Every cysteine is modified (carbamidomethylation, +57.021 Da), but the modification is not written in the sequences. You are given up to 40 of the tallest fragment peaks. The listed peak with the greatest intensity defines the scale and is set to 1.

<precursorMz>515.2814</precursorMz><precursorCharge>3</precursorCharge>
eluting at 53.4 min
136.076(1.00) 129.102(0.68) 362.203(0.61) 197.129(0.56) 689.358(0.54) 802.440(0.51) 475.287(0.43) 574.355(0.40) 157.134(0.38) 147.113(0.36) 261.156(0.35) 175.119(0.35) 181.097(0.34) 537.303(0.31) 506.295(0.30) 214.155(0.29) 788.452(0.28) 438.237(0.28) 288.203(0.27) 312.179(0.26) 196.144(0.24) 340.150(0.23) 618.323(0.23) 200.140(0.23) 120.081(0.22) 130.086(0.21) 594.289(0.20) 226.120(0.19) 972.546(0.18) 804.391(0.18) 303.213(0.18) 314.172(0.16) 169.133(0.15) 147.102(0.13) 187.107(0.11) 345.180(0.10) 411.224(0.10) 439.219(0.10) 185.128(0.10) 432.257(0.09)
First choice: LAQVCGIIAADEKR
Est. probability: 0.99
Competing matches: nothing close
Elemental formula: C65H114N20O21S; Protein match: Acyl-[acyl-carrier-protein] desaturase (LOC101266607, A0A3Q7FL53); Protein's organism: Solanum lycopersicum; Neutral mass: 1542.822 Da
Peaks accounted for:
157.134  a2
175.119  y1
185.128  b2
303.213  y2
345.180  y6²⁺
432.257  y3
618.323  y5
689.358  y6
802.440  y7
972.546  y9

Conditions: The sample was sourced from Solanum lycopersicum. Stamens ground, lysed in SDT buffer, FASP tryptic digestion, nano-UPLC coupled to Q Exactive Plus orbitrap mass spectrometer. Conditions of this sample: strain: Micro-Tom; material: stamens from 10 mm floral buds. Digested with trypsin.